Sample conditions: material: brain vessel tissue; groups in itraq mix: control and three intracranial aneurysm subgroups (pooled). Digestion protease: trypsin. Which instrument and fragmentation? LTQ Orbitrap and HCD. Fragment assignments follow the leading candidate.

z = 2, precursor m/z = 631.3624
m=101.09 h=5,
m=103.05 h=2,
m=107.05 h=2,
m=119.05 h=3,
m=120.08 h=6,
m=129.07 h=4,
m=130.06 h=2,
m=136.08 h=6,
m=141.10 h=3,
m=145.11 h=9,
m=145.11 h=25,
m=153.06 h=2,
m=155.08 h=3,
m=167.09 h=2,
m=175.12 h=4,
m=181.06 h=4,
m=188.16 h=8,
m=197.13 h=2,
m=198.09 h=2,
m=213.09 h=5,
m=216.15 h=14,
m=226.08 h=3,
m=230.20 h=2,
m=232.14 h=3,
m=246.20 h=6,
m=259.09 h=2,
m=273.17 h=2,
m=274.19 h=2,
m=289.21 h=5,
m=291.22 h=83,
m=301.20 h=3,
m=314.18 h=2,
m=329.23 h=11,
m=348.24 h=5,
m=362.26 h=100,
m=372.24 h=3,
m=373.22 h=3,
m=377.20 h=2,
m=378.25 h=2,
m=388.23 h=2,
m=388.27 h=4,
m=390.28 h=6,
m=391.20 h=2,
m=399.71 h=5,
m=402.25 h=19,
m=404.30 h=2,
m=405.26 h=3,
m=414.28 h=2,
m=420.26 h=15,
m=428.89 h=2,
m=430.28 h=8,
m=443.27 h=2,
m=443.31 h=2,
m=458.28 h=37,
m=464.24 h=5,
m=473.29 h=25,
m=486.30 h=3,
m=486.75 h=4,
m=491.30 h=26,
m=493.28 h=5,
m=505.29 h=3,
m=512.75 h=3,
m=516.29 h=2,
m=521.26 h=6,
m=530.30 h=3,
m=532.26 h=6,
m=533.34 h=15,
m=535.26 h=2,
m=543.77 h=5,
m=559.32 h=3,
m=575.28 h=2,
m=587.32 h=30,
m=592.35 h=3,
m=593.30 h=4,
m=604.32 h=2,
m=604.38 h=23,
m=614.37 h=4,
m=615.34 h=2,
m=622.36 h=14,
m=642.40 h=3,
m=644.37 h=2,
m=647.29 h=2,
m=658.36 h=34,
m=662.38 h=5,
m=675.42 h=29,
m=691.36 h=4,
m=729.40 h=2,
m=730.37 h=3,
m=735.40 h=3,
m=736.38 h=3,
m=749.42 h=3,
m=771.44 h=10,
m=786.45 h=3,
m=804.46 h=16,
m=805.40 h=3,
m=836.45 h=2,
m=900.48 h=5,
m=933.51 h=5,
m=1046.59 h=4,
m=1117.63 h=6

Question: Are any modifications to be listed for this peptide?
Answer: Yes, it bears an iTRAQ 4-plex tag on the N-terminus and an iTRAQ 4-plex tag on K9.

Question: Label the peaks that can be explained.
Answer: 291.22 y1 +K(+144.10), 362.26 y2 +A, 491.30 y3 +E, 604.38 y4 +L, 675.42 y5 +A, 804.46 y6 +E, 933.51 y7 +E, 1046.59 y8 +L, 216.15 b1 +(+144.10)-A, 329.23 b2 +L, 458.28 b3 +E, 587.32 b4 +E, 658.36 b5 +A, 771.44 b6 +L, 900.48 b7 +E, 274.19 y1-17, 473.29 y3-18, 786.45 y6-18, 188.16 a1, 430.28 a3, 559.32 a4, 622.36 precursor-18^2+, 259.09 internal EE

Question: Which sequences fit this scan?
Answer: (+144.10)-ALEEALEAK(+144.10), 99%

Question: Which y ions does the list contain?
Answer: y1, y2, y3, y4, y5, y6, y7 and y8.